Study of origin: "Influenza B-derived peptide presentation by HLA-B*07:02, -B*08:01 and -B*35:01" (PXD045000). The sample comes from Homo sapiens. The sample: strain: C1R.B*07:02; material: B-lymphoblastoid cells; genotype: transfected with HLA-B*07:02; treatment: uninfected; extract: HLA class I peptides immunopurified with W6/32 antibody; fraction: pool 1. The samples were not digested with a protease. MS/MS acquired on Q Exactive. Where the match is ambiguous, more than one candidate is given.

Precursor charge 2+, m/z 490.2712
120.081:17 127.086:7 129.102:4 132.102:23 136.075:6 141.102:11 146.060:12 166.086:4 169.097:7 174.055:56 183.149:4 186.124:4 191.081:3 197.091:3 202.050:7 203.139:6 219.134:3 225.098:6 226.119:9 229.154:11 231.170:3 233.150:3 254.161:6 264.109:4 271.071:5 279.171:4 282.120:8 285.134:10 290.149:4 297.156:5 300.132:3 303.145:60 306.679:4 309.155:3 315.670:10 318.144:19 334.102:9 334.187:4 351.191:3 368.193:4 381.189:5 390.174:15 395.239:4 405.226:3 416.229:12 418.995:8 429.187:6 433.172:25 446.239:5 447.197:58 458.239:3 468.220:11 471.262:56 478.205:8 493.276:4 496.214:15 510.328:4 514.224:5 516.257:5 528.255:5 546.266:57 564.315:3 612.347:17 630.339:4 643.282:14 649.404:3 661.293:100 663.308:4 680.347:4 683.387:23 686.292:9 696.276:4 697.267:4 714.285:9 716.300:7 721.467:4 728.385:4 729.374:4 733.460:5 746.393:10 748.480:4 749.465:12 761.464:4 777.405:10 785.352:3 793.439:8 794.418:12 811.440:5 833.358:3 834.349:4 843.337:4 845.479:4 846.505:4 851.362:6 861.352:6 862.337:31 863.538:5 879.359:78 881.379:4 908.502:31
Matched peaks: y1 = 132.102; y2 = 279.171; y3 = 416.229; y5 = 612.347; y5 2+ = 306.679; y6 = 683.387; y7 = 811.440; y8 = 908.502; b2 = 169.097; b3 = 297.156; b4 = 368.193; b6 = 564.315; b7 2+ = 351.191; y7-NH3 = 794.418; y8-NH3 2+ = 446.239; a2 = 141.102; imm F = 120.081
ID: APQAPVHFL - very strong
Chemical formula: C47H70N12O11 | Mass error: -0.9 ppm | Share of listed intensity explained: 16% | Backbone bonds with an ion: 7 of 8 | Organism: Homo sapiens | Neutral mass: 978.528 Da